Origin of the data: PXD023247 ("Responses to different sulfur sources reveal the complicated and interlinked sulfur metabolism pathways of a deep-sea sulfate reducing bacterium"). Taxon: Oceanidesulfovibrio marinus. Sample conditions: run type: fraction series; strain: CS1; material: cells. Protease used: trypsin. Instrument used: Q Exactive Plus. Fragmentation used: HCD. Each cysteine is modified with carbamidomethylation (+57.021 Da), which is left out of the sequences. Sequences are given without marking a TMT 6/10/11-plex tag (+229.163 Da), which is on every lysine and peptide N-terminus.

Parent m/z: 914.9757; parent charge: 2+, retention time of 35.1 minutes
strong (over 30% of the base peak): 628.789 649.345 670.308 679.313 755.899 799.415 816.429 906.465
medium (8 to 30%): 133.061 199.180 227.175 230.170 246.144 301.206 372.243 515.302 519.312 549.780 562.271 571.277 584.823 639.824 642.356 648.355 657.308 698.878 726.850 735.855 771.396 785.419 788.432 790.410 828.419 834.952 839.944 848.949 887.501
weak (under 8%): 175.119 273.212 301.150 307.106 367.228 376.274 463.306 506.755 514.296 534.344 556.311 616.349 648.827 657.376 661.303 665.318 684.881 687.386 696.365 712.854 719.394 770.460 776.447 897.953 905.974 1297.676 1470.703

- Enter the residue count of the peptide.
  It contains 14 residues.

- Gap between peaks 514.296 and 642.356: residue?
  Gap of 128.060 observed, consistent with residue mass 128.059 for glutamine (Q).

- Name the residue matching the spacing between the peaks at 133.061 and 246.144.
  They sit 113.083 apart, and that matches leucine or isoleucine (L/I) (residue mass 113.084).

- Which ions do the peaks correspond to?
  133.061 (y1 +N), 246.144 (y2 +I), 367.228 (b1 +H), 514.296 (b2 +F), 642.356 (b3 +Q), 771.396 (b4 +E), 828.419 (b5 +G), 506.755 (b7^2 +PS), 571.277 (b8^2 +E), 628.789 (b9^2 +D), 679.313 (b10^2 +T), 1470.703 (b11 +L), 735.855 (b11^2), 799.415 (y7-H2O), 562.271 (b8-H2O^2), 670.308 (b10-H2O^2), 726.850 (b11-H2O^2), 199.180 (internal-LI-CO), 227.175 (internal-LI), 230.170 (intact tag)

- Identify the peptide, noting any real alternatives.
  HFQEGPSEDTLIIN [0.90]

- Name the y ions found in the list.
  y1 and y2.

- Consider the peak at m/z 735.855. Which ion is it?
  What appears at m/z 735.855 is b11^2, namely the first 11 residues (HFQEGPSEDTL), charge 2+.

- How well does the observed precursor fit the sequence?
  Calculated m/z: 914.9676; error: +8.9 ppm.